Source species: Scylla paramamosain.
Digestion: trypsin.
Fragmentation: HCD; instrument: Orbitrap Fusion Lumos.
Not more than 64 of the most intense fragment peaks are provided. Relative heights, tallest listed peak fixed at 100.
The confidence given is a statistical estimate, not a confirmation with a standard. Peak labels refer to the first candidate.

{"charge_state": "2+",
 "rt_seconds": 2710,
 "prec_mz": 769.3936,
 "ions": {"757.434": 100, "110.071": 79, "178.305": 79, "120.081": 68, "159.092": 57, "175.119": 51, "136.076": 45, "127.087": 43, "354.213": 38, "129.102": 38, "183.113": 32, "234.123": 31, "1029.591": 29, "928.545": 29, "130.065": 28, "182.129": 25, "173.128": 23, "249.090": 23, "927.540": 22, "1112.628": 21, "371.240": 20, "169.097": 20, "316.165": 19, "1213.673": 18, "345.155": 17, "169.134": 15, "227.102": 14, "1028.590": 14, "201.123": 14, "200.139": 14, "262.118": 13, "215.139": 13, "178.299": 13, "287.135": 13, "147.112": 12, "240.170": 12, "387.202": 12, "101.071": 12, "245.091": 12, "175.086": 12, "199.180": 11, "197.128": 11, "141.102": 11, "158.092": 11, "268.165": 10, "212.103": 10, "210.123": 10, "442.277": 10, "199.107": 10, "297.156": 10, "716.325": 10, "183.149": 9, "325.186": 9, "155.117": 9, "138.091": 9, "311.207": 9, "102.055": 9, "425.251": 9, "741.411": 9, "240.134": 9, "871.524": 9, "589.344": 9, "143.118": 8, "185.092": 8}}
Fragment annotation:
175.119 y1+ +R
371.240 y3+ +PV
442.277 y4+ +A
589.344 y5+ +F
757.434 y7+ +PA
927.540 y9+ +GI
1028.590 y10+ +T
262.118 b2+ +NF
158.092 y1-NH3+
354.213 y3-NH3+
425.251 y4-NH3+
245.091 b2-NH3+
345.155 b3-H2O+
234.123 a2+
268.165 internal-GIP
316.165 internal-PAF
387.202 internal-PAFA
120.081 immonium F
Possible identities: {"NFTM(ox)TGIPAFAPVR": "99%"}
Mods: oxidation on M4 | Explained intensity: 34% | Backbone bonds with an ion: 8 of 13 | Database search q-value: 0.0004 | Protein match: Uncharacterized protein (O3P69_001180, A0AAW0UUA7) | Location: 411-424 | Precursor neutral mass: 1536.773 Da | Order taken from the database: N1-F2, T3-M4, G6-I7, P8-A9, P12-V13